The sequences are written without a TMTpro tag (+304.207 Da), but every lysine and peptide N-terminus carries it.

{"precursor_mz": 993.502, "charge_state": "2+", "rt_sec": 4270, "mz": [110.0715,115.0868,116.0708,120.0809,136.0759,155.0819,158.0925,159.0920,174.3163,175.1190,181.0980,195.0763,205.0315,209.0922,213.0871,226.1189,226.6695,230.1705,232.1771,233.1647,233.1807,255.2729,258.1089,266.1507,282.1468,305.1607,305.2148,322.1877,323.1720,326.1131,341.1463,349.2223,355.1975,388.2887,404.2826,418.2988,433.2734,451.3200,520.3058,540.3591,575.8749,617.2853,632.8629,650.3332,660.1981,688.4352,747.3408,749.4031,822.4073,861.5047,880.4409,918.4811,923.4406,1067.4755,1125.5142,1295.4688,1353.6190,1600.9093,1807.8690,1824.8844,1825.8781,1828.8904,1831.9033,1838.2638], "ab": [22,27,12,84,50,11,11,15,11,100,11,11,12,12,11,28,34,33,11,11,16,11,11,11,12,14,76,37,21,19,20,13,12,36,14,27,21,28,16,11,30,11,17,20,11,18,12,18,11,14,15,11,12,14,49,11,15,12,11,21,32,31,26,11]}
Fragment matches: {"y1 +R": 175.1190, "y2 +F": 322.1877, "y7": 923.4406, "y9 +MA": 1125.5142, "y11 +LD": 1353.6190, "b1 +Q": 433.2734, "b2 +S": 520.3058, "b5 +LLD": 861.5047, "y1-NH3": 158.0925, "y2-NH3": 305.1607, "imm F": 120.0809, "imm W": 159.0920, "tag ion": 305.2148}
Possible identities: {"QSLLDMAQTWGEFR": 0.99}
Modified residues: only the fixed ones
Formula: C82[13C]7H137N21[15N]2O26S
Monoisotopic mass: 1985.0001 Da
Intensity explained: 34%
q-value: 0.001
Protein: Branched-chain-amino-acid aminotransferase, mitochondrial (BCAT2, O15382)
Species: Homo sapiens
Neutral mass: 1984.989 Da
Residues the ladder does not order: L4-D5, M6-A7, Q8-E12

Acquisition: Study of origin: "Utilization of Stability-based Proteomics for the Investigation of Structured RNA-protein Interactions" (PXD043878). The sample material stems from Homo sapiens. Sample details: strain: LNCaP; material: nuclear lysate. The protease used was trypsin. Note that the data were acquired on Orbitrap Exploris 480 with HCD fragmentation.